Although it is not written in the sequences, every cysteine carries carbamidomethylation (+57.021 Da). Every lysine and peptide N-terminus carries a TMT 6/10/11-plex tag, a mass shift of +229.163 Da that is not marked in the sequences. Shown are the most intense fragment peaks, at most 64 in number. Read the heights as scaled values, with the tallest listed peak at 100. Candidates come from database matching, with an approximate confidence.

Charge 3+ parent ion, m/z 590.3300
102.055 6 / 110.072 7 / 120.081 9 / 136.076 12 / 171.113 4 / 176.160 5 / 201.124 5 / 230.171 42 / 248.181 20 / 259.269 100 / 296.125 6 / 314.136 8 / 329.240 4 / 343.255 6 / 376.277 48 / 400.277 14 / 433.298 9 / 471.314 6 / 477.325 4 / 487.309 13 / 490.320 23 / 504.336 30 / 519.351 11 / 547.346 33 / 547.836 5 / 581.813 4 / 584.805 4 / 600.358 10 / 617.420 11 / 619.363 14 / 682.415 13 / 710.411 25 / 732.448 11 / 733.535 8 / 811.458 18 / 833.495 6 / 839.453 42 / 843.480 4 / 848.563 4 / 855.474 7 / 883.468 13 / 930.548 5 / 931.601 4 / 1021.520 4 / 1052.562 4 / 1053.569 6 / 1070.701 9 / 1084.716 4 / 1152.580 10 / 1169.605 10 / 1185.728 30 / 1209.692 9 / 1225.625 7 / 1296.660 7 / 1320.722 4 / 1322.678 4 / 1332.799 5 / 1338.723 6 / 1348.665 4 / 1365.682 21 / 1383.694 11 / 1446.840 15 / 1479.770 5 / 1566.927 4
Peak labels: 376.28 is y1; 504.34 is y2; 617.42 is y3; 732.45 is y4; 833.50 is y5; 930.55 is y6; 343.26 is b1; 400.28 is b2; 547.35 is b3; 710.41 is b4; 839.45 is b5; 1152.58 is b8; 487.31 is y2-17; 519.35 is a3; 682.42 is a4; 811.46 is a5; 296.13 is PTD-18 internal; 314.14 is PTD internal; 102.06 is Imm-E; 120.08 is Imm-F; 136.08 is Imm-Y; 230.17 is whole tag
Peptide call: LGFYEPTDIQK (very likely)
Chemical formula: C77[13C]8H131N15[15N]2O23 | Calculated monoisotopic mass: 1767.9813 Da | Precursor mass error: -7.4 ppm | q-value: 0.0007 | Protein match: DEAD-box ATP-dependent RNA helicase CshB (cshB, P54475) | Residues: 22-32 | Observed mass: 1767.968 Da | Residues the ladder does not order: none

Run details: The origin of the sample is Bacillus subtilis PY79. Recorded for this sample: strain: PY79; material: mature spores; extract: high pH reversed-phase peptide fraction; fraction: 5. Enzyme: trypsin. Mass spectrometer: Orbitrap Fusion.